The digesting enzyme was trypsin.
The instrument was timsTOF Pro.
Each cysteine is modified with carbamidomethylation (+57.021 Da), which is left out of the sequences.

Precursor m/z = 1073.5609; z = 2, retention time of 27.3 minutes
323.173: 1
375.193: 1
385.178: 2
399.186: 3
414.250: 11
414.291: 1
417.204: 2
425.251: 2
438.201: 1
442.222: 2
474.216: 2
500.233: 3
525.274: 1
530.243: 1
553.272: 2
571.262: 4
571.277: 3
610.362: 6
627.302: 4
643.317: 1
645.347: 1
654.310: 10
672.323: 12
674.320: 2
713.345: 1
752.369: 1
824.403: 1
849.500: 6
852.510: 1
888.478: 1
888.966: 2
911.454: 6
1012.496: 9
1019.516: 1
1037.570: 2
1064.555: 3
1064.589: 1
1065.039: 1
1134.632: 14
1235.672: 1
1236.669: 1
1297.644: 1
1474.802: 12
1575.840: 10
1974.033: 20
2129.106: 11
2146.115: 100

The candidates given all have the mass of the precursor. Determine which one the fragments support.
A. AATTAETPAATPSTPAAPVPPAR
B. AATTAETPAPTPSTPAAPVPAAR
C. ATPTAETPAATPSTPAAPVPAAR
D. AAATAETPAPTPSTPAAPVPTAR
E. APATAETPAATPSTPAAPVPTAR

ATPTAETPAATPSTPAAPVPAAR, choice C. b and y ions matched to peaks: 0 for A, 9 for B, 16 for C, 1 for D and 0 for E.

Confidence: 0.99
Annotation: 414.250 y4 | 610.362 y6 | 849.500 y9 | 1037.570 y11 | 1134.632 y12 | 1235.672 y13 | 1474.802 y16 | 1575.840 y17 | 888.478 y19 2+ | 1974.033 y21 | 442.222 b5 | 571.277 b6 | 672.323 b7 | 911.454 b10 | 1012.496 b11 | 1297.644 b14 | 645.347 y14-NH3 2+ | 553.272 b6-H2O | 654.310 b7-H2O | 1064.555 prec-H2O 2+ | 1065.039 prec-NH3 2+ | 2146.115 prec | 399.186 internal-PTAE | 500.233 internal-PTAET | 1236.669 y13 13C